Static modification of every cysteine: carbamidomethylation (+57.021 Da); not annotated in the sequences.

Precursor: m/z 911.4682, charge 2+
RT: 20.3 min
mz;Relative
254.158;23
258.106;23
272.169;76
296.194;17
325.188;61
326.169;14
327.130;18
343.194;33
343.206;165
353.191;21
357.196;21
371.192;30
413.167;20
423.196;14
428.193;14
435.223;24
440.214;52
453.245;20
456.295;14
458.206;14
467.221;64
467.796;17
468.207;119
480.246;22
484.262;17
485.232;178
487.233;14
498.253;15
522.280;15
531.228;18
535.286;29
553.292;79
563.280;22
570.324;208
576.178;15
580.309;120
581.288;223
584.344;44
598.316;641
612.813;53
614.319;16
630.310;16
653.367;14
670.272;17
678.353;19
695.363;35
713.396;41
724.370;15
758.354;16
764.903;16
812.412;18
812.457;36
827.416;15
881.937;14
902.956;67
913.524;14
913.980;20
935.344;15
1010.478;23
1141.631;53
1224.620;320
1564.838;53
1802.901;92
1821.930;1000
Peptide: EGALNIPADEVEQLAPR
Est. probability: 99%
Not ruled out: none close
Mods: none
Chemical formula: C78H128N22O28
Error: -2.7 ppm
Protein: Rhodanese domain protein (Amuc_0063, B2ULB9)
Residues whose order the peaks leave open: E1-A3, A8-E10, P16-R17
Marked peaks: 1821.93 precursor | 598.32 b6 | 1224.62 y11 | 581.29 b6-NH3 | 570.32 a6 | 485.23 b5 | 343.21 y3 | 580.31 b6-H2O | 468.21 b5-NH3 | 272.17 y2 | 902.96 precursor-NH3^2 | 467.22 b5-H2O | 325.19 internal NIP | 612.81 y11^2 | 1564.84 y14 | 584.34 y5 | 713.40 y6 | 812.46 y7 | 695.36 b7 | 343.19 a4 | 371.19 b4 | 254.16 y2-H2O | 258.11 b3 | 1010.48 b10 | 413.17 internal PADE | 678.35 b7-NH3 | 456.30 y4

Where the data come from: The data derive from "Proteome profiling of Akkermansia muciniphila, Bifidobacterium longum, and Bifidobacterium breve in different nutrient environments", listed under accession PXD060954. The origin of the sample is Akkermansia muciniphila ATCC BAA-835. Sample conditions: strain: ATCC BAA-835; treatment: monoculture; medium: BHI base medium; material: cell pellet; time: 24 h. Proteins were subjected to digestion with trypsin. Spectra were acquired on timsTOF Pro.